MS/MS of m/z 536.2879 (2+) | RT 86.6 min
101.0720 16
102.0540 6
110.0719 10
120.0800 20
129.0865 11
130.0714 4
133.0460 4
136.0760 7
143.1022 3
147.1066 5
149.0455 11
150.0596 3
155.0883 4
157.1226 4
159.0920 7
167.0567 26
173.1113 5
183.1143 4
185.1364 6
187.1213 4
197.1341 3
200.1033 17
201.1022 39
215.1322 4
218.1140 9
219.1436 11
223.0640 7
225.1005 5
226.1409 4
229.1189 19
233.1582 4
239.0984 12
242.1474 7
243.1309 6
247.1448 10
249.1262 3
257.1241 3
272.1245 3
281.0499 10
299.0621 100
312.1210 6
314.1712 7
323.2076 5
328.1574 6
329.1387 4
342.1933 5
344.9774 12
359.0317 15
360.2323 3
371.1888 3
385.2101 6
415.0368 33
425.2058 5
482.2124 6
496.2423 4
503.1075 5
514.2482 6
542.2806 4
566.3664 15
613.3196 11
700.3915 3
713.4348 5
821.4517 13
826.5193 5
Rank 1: VELEAALQQA (leaning, 70%)
Annotation: 218.1140: y2, 229.1189: b2, 542.2806: b5, 613.3196: b6, 200.1033: y2-H2O, 101.0720: Imm-Q, 102.0540: Imm-E

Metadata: organism=Homo sapiens. Experimental condition: material: saliva. The protease here was trypsin. Mass spectrometer used: Q Exactive.